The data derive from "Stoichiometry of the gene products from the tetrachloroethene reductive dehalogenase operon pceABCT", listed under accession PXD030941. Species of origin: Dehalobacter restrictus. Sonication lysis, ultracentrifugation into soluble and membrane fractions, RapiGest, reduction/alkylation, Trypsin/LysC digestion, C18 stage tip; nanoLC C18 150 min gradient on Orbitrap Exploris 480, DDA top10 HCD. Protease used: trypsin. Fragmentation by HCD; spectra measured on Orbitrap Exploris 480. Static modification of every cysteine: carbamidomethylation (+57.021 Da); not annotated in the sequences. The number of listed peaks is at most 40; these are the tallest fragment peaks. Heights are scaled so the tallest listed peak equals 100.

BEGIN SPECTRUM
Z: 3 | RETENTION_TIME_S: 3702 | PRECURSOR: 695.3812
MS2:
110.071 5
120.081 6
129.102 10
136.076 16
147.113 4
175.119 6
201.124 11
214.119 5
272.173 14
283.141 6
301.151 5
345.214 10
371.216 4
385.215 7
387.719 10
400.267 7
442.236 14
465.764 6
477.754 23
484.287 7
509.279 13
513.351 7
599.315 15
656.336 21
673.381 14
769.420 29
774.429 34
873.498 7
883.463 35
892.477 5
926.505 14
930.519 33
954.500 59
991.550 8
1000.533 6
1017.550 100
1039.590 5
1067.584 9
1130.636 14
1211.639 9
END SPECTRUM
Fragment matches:
y1 +R 175.12
y2 +P 272.17
y3 +K 400.27
y4 +L 513.35
y5 +C 673.38
y6 +T 774.43
y6^2+ 387.72
y7 +V 873.50
y8 +G 930.52
y8^2+ 465.76
y9 +S 1017.55
y9^2+ 509.28
y10 +I 1130.64
b3 +DRI 385.22
b4 +V 484.29
b5 +D 599.32
b6 +G 656.34
b7 +L 769.42
b8 +N 883.46
b8^2+ 442.24
b9 +A 954.50
b9^2+ 477.75
b10 +I 1067.58
b12 +SG 1211.64
y9-NH3 1000.53
a9 926.51
a10 1039.59
internal-IS 201.12
Best candidate: DRIVDGLNAISGVTCLKPR 99%
Formula: C88H154N28O28S
Calculated monoisotopic mass: 2083.1208 Da
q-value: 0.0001
Organism: Dehalobacter restrictus
Measured neutral mass: 2083.122 Da
Residues whose order the peaks leave open: D1-I3